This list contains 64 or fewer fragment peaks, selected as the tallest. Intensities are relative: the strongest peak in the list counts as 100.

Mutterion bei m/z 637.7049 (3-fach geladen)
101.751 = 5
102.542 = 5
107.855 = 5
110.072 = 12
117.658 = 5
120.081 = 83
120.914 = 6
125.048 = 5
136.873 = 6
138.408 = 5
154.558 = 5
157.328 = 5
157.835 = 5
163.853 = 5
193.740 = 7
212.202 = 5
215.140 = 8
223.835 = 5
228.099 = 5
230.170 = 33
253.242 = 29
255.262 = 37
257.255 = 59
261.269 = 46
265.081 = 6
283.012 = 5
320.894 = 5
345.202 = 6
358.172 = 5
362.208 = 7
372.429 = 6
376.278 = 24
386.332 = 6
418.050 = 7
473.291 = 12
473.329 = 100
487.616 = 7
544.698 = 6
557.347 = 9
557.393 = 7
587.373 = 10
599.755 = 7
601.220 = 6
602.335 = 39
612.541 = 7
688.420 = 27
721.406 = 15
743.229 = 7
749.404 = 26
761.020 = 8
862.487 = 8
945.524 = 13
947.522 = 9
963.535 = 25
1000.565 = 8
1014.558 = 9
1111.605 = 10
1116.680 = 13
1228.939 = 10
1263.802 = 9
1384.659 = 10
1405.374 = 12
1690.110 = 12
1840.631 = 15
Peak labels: 376.278 = y1, 473.329 = y2, 587.373 = y3, 688.420 = y4, 473.291 = b2, 602.335 = b3, 749.404 = b4, 862.487 = b5, 963.535 = b6, 945.524 = b6-H2O, 721.406 = a4, 362.208 = int. FLT, 120.081 = immonium F, 230.170 = intact tag
Possible peptides:
#1 DK(+229.16)EFLTFLTNPK(+229.16) [99%]
Mods: a TMT 6/10/11-plex tag on K2 and a TMT 6/10/11-plex tag on K12 | Theoretical neutral mass: 1910.0919 Da | Protein match: Uncharacterized protein (MGAL_10B026612, A0A8B6GEI5) | Position in protein: 269-280 | Species: Mytilus galloprovincialis | Observed mass: 1910.093 Da

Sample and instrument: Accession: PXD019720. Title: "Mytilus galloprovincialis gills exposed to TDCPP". The sample was sourced from Mytilus galloprovincialis. Sample conditions: run type: fraction series; material: gills; mixed conditions: control, solvent control (acetone) and TDCPP 10 µg/L at 7 and 28 days; extract: high pH reversed-phase peptide fraction; fraction: fraction 6. The proteins were cleaved with trypsin. The experiment used LTQ Orbitrap Elite as its mass spectrometer.